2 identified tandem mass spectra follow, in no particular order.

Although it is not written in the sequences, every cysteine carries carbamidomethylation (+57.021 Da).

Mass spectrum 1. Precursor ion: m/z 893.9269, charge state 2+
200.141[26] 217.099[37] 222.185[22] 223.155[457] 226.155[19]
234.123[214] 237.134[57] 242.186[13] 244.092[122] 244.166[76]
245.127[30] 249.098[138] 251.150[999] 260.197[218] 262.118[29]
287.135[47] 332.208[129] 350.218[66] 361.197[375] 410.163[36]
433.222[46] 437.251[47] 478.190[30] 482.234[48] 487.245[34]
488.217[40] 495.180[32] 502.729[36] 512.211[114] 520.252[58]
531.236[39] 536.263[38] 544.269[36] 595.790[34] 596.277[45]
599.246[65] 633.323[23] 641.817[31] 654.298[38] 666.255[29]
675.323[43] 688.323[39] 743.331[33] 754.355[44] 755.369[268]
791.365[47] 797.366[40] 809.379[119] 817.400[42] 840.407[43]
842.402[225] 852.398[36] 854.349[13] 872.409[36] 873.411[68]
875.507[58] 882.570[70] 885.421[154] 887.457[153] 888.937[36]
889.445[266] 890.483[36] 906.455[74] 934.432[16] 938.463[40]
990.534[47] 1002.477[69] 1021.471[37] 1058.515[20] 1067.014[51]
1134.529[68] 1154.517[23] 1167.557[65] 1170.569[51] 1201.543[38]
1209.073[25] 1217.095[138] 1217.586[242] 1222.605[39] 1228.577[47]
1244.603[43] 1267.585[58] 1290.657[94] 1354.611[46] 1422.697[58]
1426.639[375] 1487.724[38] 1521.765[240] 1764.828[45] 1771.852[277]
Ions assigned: b2+ (249.098), y2+ (361.197), b4+ (433.222), b5+ (520.252), p-NH3++ (885.421), y8+ (1154.517), y9+ (1267.585), y10+ (1354.611), b12+ (1426.639)
Sequences that fit:
- [Gln->pyro-Glu]-QHLASIYEKEEDWR - 0.90
Modifications: cyclisation to pyroglutamate on the N-terminus
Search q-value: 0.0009
Taxon: Homo sapiens

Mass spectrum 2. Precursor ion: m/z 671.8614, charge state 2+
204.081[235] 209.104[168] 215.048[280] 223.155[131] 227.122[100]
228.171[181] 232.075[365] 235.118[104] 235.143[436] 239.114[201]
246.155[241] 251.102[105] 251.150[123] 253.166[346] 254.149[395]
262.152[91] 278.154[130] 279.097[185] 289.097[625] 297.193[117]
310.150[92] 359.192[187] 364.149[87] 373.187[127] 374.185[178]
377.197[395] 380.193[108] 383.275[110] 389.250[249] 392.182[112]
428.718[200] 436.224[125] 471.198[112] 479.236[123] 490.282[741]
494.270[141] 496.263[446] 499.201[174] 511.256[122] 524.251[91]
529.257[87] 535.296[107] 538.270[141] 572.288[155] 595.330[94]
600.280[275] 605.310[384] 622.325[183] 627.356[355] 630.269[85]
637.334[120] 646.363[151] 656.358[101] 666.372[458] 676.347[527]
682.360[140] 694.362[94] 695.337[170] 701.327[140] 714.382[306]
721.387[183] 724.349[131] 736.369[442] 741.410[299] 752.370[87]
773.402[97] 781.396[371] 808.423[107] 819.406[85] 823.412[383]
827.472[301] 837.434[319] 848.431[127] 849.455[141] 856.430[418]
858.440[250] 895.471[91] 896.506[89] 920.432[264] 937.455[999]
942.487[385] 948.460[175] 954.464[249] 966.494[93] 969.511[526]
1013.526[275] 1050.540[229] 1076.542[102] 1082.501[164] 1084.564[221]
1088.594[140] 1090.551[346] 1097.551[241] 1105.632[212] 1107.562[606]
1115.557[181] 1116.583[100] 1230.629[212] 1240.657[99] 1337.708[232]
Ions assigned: b2+ (228.171), y2+ (278.154), y4+ (436.224), b4+ (494.270), y5+ (535.296), y6+ (622.325), y7+ (736.369), b7+ (808.423), y8+ (849.455), y10-H2O+ (1097.551), y10+ (1115.557)
Sequences that fit:
- VKEHINSVSAMK - 0.90
Modifications: none
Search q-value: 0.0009
Taxon: Homo sapiens

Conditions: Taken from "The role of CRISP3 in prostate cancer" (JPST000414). Sampled organism(s): Homo sapiens. Sample conditions: strain: PC3; material: cells; time: 4 hours; extract: whole cell protein. The enzyme used for digestion was trypsin. The instrument was Q Exactive Plus.